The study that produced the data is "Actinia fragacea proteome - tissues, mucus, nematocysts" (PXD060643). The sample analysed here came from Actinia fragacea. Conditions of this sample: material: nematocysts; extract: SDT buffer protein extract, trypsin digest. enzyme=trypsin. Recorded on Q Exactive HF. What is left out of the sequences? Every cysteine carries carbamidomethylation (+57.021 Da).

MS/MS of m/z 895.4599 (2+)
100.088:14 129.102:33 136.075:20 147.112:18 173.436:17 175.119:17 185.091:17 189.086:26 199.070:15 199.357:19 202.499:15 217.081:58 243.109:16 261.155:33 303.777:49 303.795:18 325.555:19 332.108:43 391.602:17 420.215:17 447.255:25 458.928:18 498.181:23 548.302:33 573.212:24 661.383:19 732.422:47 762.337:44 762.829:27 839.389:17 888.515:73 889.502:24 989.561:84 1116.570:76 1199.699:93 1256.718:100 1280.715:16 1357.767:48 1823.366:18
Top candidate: SEDTTGPITGVALTSVNK
Confidence in the match: 99%
Other contenders: none
PTMs: none
Elemental formula: C75H128N20O30
Theoretical neutral mass: 1788.9105 Da
Precursor mass error: -2.9 ppm
Share of listed intensity explained: 60%
Protein match: Golgi-specific brefeldin A-resistance guanine nucleotide exchange factor 1-like (LOC116292289, A0A6P8HRV2)
Residues whose order the peaks leave open: S1-E2, P7-I8, G10-V11, S15-V16
Peak labels: 129.102 is y_1-H2O, 147.112 is y_1, 189.086 is a_2, 199.070 is b_2-H2O, 217.081 is b_2, 261.155 is y_2, 332.108 is b_3, 447.255 is y_4, 548.302 is y_5, 573.212 is b_6-H2O, 661.383 is y_6, 732.422 is y_7, 888.515 is y_9, 989.561 is y_10, 1199.699 is y_12, 1256.718 is y_13, 1357.767 is y_14